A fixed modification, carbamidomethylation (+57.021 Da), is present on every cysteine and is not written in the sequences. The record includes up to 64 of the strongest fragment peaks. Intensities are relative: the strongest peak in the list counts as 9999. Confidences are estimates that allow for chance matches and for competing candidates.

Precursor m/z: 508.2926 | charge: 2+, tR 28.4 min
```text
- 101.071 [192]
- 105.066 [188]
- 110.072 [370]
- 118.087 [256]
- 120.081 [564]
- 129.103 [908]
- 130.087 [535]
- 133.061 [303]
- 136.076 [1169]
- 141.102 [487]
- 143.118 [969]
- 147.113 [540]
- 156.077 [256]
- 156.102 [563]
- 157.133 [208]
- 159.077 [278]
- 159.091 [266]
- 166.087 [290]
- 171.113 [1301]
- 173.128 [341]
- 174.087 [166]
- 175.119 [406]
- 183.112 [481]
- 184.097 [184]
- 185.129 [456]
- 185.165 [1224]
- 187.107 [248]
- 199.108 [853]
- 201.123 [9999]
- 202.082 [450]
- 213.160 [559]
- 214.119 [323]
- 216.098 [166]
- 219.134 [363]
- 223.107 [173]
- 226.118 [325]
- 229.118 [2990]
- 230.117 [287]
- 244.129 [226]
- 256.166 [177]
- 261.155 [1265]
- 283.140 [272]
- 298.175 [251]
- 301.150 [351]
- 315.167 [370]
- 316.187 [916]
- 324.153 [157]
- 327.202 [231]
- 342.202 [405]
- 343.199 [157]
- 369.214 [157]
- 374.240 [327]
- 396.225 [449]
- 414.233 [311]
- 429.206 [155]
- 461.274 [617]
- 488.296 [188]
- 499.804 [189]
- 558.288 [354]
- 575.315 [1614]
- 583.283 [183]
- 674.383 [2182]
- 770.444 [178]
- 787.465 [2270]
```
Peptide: DIIVNSLNK
Confidence: 0.99
Close rivals: none in contention
Modified residues: none
Mass error: -0.3 ppm
Backbone bonds with an ion: 7 of 8
Precursor neutral mass: 1014.571 Da
Order not fixed by the main ion series: D1-I2
Fragment ions: y1-18 = 129.103, y1-17 = 130.087, y1 = 147.113, NS-28 internal = 174.087, IV-28 internal = 185.165, a2 = 201.123, NS internal = 202.082, IV internal = 213.160, VN internal = 214.119, b2 = 229.118, y2-17 = 244.129, y2 = 261.155, VNS-18 internal = 283.140, VNS internal = 301.150, NSL internal = 315.167, IVN internal = 327.202, b3 = 342.202, y3 = 374.240, IVNS internal = 414.233, NSLN internal = 429.206, y4 = 461.274, y5-17 = 558.288, y5 = 575.315, y6 = 674.383, y7-17 = 770.444, y7 = 787.465

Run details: Proteins were subjected to digestion with trypsin. For these measurements the instrument was Q Exactive HF and fragmentation was done by HCD.